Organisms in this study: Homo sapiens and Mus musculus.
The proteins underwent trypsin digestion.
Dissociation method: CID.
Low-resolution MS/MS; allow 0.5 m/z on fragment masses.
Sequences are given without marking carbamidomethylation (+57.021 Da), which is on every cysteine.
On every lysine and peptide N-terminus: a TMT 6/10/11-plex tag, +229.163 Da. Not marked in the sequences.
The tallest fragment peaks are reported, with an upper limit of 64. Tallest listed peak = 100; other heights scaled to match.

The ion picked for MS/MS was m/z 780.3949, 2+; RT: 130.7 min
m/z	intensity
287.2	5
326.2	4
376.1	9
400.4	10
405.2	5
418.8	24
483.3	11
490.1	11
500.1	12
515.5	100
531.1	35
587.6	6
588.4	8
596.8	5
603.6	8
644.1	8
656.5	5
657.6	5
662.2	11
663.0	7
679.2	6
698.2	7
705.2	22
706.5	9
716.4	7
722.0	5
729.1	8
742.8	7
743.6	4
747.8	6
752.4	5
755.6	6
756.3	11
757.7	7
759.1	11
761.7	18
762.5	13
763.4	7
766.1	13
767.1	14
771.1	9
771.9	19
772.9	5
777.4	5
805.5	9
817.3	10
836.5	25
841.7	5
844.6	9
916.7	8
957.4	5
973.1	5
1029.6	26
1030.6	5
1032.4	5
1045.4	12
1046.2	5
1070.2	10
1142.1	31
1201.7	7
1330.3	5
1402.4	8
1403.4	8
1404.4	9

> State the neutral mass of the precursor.
It comes to 1558.775 Da, via (m/z − 1.00728) × 2.

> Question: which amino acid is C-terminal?
R (arginine).

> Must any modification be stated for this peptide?
No.

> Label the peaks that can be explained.
287.2 b1+, 483.3 y4-NH3+, 500.1 y4+, 515.5 b3+, 644.1 b4-H2O+, 662.2 b4+, 771.1 precursor-H2O++, 777.4 b5+, 1032.4 a7+, 1045.4 y8+, 1046.2 y8+ iso1

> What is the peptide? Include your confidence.
GLDFDPWPNNR [95%]

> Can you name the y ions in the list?
y4 and y8.

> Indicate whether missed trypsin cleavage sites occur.
No missed sites.

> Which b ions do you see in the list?
b1, b3, b4 and b5.

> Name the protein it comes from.
480-kDa ankyrinG (Ank3, W6PPR4, Mus musculus), residues 3512 to 3522.